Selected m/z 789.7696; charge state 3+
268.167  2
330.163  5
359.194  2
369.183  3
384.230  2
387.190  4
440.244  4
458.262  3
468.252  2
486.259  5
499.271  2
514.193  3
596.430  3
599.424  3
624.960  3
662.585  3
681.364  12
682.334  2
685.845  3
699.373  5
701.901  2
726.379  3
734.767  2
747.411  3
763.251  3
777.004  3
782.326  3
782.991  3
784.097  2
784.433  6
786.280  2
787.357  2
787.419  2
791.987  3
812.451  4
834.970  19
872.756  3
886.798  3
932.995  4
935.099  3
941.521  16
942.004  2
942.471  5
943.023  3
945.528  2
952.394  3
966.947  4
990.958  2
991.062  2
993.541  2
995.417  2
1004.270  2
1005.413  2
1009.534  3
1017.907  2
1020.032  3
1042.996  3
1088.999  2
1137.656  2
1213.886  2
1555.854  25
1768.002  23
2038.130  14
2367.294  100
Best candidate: ESLGVNVLPASSRPAGSVVIASEK [0.90]
Theoretical neutral mass: 2366.2805 Da; Precursor mass error: +2.7 ppm; Explained intensity: 68%; Bonds covered: 6 of 23; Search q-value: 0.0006; Taxon: Chlamydomonas reinhardtii; Observed mass: 2366.287 Da; Order not fixed by the main ion series: E1-L3, P9-K24
Ion assignments: 330.163 b3, 359.194 a4, 369.183 b4-H2O, 387.190 b4, 458.262 a5, 468.252 b5-H2O, 486.259 b5, 681.364 b7-H2O, 682.334 b7-NH3, 699.373 b7, 784.097 precursor-NH3+++, 812.451 b8, 834.970 y17++, 932.995 y19-NH3++, 941.521 y19++, 991.062 y20++, 1555.854 y16, 1768.002 y18, 2038.130 y21, 2367.294 precursor

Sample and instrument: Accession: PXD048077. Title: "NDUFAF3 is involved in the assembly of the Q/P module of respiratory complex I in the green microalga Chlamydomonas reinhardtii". The material is from Chlamydomonas reinhardtii. The sample: material: purified mitochondria; extract: immunoprecipitation eluate. Enzyme used for proteolysis: trypsin. Tandem mass spectra were obtained on Q Exactive.